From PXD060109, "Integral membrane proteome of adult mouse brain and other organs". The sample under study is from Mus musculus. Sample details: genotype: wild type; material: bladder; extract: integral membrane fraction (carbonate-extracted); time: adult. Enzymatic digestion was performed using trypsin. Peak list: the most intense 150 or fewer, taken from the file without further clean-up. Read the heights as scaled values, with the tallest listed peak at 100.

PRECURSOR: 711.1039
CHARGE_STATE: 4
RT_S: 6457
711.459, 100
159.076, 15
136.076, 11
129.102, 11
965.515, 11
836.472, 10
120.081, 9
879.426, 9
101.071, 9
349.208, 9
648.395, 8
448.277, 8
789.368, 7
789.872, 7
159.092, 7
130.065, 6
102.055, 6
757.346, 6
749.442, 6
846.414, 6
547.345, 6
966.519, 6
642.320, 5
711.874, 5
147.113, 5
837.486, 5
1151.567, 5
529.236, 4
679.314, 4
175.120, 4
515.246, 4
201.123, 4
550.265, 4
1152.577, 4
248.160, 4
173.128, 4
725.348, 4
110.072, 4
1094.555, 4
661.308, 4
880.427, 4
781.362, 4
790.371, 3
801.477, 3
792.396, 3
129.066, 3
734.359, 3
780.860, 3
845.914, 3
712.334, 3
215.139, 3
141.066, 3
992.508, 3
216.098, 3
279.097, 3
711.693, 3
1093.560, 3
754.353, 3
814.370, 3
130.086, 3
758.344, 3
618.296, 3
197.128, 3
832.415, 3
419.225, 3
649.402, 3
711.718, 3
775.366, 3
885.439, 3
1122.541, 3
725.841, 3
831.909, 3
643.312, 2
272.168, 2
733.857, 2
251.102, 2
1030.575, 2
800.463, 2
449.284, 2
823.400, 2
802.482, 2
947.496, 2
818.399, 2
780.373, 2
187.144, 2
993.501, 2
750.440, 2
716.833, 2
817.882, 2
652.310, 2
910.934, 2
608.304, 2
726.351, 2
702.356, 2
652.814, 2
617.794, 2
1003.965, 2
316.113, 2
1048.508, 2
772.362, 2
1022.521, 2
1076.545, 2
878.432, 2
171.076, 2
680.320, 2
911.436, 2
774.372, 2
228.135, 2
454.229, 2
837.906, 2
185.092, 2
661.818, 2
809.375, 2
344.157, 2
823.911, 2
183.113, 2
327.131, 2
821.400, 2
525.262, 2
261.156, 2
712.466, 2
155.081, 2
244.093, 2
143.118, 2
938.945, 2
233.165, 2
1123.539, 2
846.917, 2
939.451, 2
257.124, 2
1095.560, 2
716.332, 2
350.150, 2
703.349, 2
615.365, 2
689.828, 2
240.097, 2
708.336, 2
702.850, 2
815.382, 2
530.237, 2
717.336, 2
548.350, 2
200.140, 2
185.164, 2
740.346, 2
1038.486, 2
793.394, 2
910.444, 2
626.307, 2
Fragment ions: none
Shortlist: no confident match
Precursor neutral mass: 2840.386 Da